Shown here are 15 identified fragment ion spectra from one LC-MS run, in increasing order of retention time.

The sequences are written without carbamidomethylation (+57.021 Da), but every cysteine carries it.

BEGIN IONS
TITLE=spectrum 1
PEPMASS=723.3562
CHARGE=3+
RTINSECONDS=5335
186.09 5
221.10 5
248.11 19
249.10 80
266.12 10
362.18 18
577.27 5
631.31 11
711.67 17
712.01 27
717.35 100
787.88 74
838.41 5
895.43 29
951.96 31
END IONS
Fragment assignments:
y11++ 631.31
y14++ 787.88
y15++ 838.41
y16++ 895.43
y17++ 951.96
b2 266.12
b2-H2O 248.11
b2-NH3 249.10
b3-NH3 362.18
b5-NH3 577.27
parent-H2O+++ 717.35
internal-GQ 186.09
Putative peptide: QHLNTPSEEGQTLRDSVEK - high, 90%
Calculated monoisotopic mass: 2167.0505 Da
Precursor error: -1.7 ppm
Measured neutral mass: 2167.047 Da

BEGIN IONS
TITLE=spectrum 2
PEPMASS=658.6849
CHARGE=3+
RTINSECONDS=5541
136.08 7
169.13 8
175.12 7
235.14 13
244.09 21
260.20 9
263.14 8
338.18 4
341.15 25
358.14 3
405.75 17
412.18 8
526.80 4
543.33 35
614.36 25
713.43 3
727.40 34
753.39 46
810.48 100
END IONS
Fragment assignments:
y1 175.12
y5 543.33
y6 614.36
y7 713.43
y8 810.48
y8++ 405.75
b7 753.39
internal-GGE 244.09
internal-PGGE 341.15
internal-PGGEA 412.18
Putative peptide: VSHTSLQPGGEAPVAPSAIR - high, 90%
Calculated monoisotopic mass: 1973.0330 Da
Precursor error: -0.1 ppm
Measured neutral mass: 1973.033 Da

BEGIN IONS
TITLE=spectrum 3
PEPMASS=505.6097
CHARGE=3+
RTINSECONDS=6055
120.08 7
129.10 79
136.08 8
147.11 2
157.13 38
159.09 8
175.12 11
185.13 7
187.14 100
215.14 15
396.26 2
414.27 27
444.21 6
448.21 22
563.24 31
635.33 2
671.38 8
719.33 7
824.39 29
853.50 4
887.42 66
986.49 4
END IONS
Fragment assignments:
y1 175.12
y4 448.21
y5 563.24
y7 719.33
y9 887.42
y9++ 444.21
y10 986.49
b2 215.14
a2 187.14
internal-KVPA 396.26
internal-SVKV 414.27
Putative peptide: TLSVKVPAGVDTGDR - very high, 99%
Calculated monoisotopic mass: 1513.8100 Da
Precursor error: -1.8 ppm
Measured neutral mass: 1513.807 Da

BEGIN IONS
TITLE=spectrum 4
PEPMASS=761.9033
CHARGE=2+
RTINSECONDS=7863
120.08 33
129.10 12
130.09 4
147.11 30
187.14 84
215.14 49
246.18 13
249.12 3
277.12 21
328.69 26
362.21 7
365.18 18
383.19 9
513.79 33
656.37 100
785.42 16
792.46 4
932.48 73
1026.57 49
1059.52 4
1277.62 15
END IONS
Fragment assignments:
y1 147.11
y2 246.18
y7 792.46
y9 1026.57
y9++ 513.79
b4 383.19
b10 1059.52
b12 1277.62
y1-H2O 129.10
y1-NH3 130.09
b4-H2O 365.18
internal-TLF 362.21
imm(F) 120.08
Putative peptide: (-17.03)-QAVTNPHNTLFAVK - high, 90%
Calculated monoisotopic mass: 1521.7940 Da
Precursor error: -1.3 ppm
Measured neutral mass: 1521.792 Da

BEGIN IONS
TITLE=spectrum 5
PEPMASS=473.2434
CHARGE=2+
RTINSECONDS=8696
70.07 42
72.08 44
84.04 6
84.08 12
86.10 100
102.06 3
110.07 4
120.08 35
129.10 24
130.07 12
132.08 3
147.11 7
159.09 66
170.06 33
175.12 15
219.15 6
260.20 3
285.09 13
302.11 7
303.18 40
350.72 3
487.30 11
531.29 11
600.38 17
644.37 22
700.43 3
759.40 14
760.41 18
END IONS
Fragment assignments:
y1 175.12
y2 303.18
y4 531.29
y5 644.37
y6 759.40
b2 302.11
imm(Q-NH3) 84.04
imm(L/I) 86.10
imm(W) 159.09
Putative peptide: WDLLDQR - high, 95%
Calculated monoisotopic mass: 944.4716 Da
Precursor error: +0.7 ppm
Measured neutral mass: 944.472 Da

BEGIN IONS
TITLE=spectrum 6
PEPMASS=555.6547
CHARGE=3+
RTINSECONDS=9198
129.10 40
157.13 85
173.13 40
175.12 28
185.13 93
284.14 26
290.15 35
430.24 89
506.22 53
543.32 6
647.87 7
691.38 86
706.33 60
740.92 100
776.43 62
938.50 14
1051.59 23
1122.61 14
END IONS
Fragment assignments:
y3 430.24
y4 543.32
y11++ 647.87
y12++ 691.38
y13++ 740.92
y14++ 776.43
b2 185.13
b11 1122.61
y1-H2O 129.10
a2 157.13
internal-PW 284.14
Putative peptide: IAVSAIRNPAELPWK - high, 90%
Calculated monoisotopic mass: 1663.9410 Da
Precursor error: +0.8 ppm
Measured neutral mass: 1663.942 Da

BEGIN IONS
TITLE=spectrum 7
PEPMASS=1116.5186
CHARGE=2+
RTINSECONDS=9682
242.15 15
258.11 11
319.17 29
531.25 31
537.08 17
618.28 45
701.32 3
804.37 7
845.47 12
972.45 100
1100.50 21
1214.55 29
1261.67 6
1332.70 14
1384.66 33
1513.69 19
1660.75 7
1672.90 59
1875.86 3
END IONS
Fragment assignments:
y3 319.17
y5 531.25
y6 618.28
y7 804.37
y9 972.45
y11 1100.50
y12 1214.55
y14 1384.66
y15 1513.69
y16 1660.75
y18 1875.86
b2 258.11
b6-H2O 701.32
Putative peptide: EQVTNFEGLNGAPAWSPDGSR - very high, 99%
Calculated monoisotopic mass: 2231.0243 Da
Precursor error: -0.8 ppm
Measured neutral mass: 2231.023 Da

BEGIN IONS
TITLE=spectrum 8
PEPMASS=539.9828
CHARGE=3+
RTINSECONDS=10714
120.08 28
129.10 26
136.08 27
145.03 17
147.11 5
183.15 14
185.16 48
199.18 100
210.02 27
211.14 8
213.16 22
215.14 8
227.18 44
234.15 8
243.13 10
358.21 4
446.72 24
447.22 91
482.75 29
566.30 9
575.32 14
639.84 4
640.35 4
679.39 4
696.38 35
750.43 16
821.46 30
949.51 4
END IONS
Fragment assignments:
y1 147.11
y3 358.21
y5 566.30
y6 679.39
y7 750.43
y8 821.46
y9 949.51
y11++ 575.32
y12++ 639.84
y13++ 696.38
b2 227.18
y1-H2O 129.10
a2 199.18
internal-LE-CO 215.14
internal-LE 243.13
Putative peptide: ILLESLQAALAHNPK - very high, 99%
Calculated monoisotopic mass: 1616.9250 Da
Precursor error: +1.0 ppm
Measured neutral mass: 1616.927 Da

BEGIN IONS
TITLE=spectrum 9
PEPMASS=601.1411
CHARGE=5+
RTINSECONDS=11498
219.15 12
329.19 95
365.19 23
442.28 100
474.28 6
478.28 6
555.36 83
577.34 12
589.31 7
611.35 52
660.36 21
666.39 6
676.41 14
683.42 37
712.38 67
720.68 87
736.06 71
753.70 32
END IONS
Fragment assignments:
y3 329.19
y4 442.28
y5 555.36
y6 683.42
b3 365.19
b4 478.28
b5 577.34
b6 676.41
b19+++ 712.38
b20+++ 736.06
y6-NH3 666.39
Putative peptide: NLHLVVLPLDAHGRIDQDQALQLIGPR - high, 90%
Calculated monoisotopic mass: 3000.6621 Da
Precursor error: +2.3 ppm
Measured neutral mass: 3000.669 Da

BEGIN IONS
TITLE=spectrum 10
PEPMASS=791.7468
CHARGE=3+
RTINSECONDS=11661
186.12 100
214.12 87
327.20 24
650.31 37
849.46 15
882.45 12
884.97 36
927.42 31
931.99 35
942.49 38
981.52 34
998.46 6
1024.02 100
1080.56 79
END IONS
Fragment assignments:
y16++ 884.97
y17++ 942.49
y18++ 1024.02
y19++ 1080.56
b2 214.12
b3 327.20
b16++ 849.46
b9-H2O 927.42
a2 186.12
Putative peptide: NVIYDAGPDVLKVIEAERDEK - high, 90%
Calculated monoisotopic mass: 2372.2224 Da
Precursor error: -1.6 ppm
Measured neutral mass: 2372.219 Da

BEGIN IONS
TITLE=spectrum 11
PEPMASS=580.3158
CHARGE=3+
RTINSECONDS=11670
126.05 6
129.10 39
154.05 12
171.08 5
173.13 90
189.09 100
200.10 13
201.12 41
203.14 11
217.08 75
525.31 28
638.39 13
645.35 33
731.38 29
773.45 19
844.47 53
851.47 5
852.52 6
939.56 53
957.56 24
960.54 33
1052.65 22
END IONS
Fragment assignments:
y5 525.31
y6 638.39
y8 852.52
y9 939.56
y10 1052.65
b2 217.08
y1-H2O 129.10
a2 189.09
internal-IS-CO 173.13
internal-AQ 200.10
internal-IS 201.12
Putative peptide: SEEAAAQISTLLGLAHK - high, 90%
Calculated monoisotopic mass: 1737.9261 Da
Precursor error: -0.3 ppm
Measured neutral mass: 1737.926 Da

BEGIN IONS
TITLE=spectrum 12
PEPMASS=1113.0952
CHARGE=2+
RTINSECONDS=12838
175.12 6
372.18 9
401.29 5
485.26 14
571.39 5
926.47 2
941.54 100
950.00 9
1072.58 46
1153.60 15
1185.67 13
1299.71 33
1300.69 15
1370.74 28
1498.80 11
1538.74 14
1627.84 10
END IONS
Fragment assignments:
y1 175.12
y3 401.29
y5 571.39
y9 941.54
y10 1072.58
y11 1185.67
y12 1299.71
y13 1370.74
y14 1498.80
y15 1627.84
b4 485.26
b10 1153.60
internal-LEE 372.18
Putative peptide: ILEELEQANLMPASDAVLLR - very high, 99%
Calculated monoisotopic mass: 2224.1773 Da
Precursor error: -0.7 ppm
Measured neutral mass: 2224.176 Da

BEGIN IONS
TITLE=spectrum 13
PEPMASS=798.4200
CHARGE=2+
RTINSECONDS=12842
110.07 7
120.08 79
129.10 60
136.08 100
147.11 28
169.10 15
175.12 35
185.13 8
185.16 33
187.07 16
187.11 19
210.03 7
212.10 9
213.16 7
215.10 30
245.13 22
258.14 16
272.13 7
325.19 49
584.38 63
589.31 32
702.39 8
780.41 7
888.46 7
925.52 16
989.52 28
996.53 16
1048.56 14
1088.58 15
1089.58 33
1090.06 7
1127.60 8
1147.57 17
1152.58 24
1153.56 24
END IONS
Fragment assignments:
y1 147.11
y5 589.31
y6 702.39
y8 888.46
b2 258.14
y1-H2O 129.10
b8-H2O 989.52
imm(F) 120.08
Putative peptide: KEFFRADIAEIEK - high, 90%
Calculated monoisotopic mass: 1594.8355 Da
Precursor error: -6.3 ppm
Measured neutral mass: 1594.825 Da

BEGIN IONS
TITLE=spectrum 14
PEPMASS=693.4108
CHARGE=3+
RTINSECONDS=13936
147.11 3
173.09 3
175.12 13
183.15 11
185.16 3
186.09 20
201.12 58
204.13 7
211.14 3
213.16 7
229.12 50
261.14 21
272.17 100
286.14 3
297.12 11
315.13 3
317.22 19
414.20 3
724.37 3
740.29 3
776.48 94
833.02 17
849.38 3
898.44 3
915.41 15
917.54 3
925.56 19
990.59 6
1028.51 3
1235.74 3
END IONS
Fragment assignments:
y1 147.11
y2 204.13
y3 317.22
y16++ 776.48
y17++ 833.02
y19++ 925.56
b2 229.12
b3 286.14
b4 414.20
a2 201.12
internal-TA 173.09
internal-LP-CO 183.15
internal-IV-CO 185.16
internal-GQ 186.09
internal-LP 211.14
internal-IV 213.16
Putative peptide: VEGQLPAGVTAKDIVLAVIGK - high, 90%
Calculated monoisotopic mass: 2077.2147 Da
Precursor error: -2.0 ppm
Measured neutral mass: 2077.211 Da

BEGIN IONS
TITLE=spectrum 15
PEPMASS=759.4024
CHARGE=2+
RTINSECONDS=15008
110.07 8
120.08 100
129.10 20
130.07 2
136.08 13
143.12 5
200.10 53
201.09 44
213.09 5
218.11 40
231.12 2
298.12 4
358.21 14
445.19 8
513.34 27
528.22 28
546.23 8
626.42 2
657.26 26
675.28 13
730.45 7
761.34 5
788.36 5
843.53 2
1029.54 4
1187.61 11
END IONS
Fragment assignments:
y2 218.11
y7 730.45
y8 843.53
b2 298.12
b3 445.19
b4 546.23
b5 675.28
b6 788.36
b8 1029.54
b10 1187.61
y2-H2O 200.10
y2-NH3 201.09
b4-H2O 528.22
b5-H2O 657.26
imm(F) 120.08
Putative peptide: (-17.03)-QWFTEIKITGIQA - very high, 99%
Calculated monoisotopic mass: 1516.7926 Da
Precursor error: -1.5 ppm
Measured neutral mass: 1516.790 Da

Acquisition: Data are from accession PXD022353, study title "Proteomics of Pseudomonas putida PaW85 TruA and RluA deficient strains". Sample species: Pseudomonas putida KT2440. Experimental condition: strain: PaW85 (KT2440 isogenic); material: whole cells; genotype: wild type; medium: M9 glucose + casamino acids; time: mid-log phase. Digestion was done with trypsin. Data acquired on LTQ Orbitrap XL.